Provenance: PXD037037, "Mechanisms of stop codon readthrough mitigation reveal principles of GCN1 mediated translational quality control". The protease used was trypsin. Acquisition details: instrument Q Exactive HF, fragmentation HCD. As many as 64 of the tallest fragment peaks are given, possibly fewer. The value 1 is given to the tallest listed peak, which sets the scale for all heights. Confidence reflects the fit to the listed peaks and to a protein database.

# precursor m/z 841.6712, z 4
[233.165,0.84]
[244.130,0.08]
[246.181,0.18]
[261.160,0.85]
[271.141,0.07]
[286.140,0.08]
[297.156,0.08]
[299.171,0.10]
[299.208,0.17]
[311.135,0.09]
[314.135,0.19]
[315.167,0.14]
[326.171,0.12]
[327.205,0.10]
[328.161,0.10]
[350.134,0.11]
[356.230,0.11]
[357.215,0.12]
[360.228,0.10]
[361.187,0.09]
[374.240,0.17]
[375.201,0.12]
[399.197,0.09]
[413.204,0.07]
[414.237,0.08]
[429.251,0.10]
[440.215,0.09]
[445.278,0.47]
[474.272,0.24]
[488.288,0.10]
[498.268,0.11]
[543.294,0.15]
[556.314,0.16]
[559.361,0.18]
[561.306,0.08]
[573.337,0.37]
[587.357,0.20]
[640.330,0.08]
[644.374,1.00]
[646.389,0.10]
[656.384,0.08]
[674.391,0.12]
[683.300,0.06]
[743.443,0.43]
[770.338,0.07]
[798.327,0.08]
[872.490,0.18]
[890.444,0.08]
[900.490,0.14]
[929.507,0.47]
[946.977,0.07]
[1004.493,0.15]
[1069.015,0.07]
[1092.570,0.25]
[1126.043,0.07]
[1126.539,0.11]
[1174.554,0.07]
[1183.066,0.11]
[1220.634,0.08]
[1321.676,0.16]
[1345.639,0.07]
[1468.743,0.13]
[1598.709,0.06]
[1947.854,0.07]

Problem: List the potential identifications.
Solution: {"IFVGGISPEVNNEDLSSHFTQYGEVAQAQVK": "confident"}

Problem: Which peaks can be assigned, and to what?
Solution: 246.181 -> y2, 374.240 -> y3, 445.278 -> y4, 573.337 -> y5, 644.374 -> y6, 743.443 -> y7, 872.490 -> y8, 929.507 -> y9, 1092.570 -> y10, 1220.634 -> y11, 1321.676 -> y12, 1468.743 -> y13, 890.444 -> y16^2, 946.977 -> y17^2, 1004.493 -> y18^2, 1069.015 -> y19^2, 1126.043 -> y20^2, 1183.066 -> y21^2, 1345.639 -> y24^2, 261.160 -> b2, 360.228 -> b3, 474.272 -> b5, 587.357 -> b6, 674.391 -> b7, 900.490 -> b9, 356.230 -> y3-H2O, 357.215 -> y3-NH3, 556.314 -> y5-NH3, 1174.554 -> y21-NH3^2, 656.384 -> b7-H2O, 233.165 -> a2, 559.361 -> a6, 646.389 -> a7, 271.141 -> internal AQA, 286.140 -> internal GEV, 299.171 -> internal VAQ, 314.135 -> internal SPE, 315.167 -> internal GGIS, 326.171 -> internal PEV, 327.205 -> internal VGGI, 328.161 -> internal VNN, 350.134 -> internal YGE, 361.187 -> internal FVGG, 399.197 -> internal AQAQ, 413.204 -> internal SPEV, 440.215 -> internal PEVN, 683.300 -> internal PEVNNE, 1126.539 -> y20^2 M+1

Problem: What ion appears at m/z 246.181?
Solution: Peak at m/z 246.181, assigned y2: the last 2 residues (VK), charge 1+.

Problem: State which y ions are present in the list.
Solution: y2, y3, y4, y5, y6, y7, y8, y9, y10, y11, y12, y13, y16, y17, y18, y19, y20, y21 and y24.

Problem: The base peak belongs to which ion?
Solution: m/z 644.374 is due to y6, that is, the last 6 residues (AQAQVK), charge 1+.

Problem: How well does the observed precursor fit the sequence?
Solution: theoretical_mz=841.6678; error=+4.1 ppm.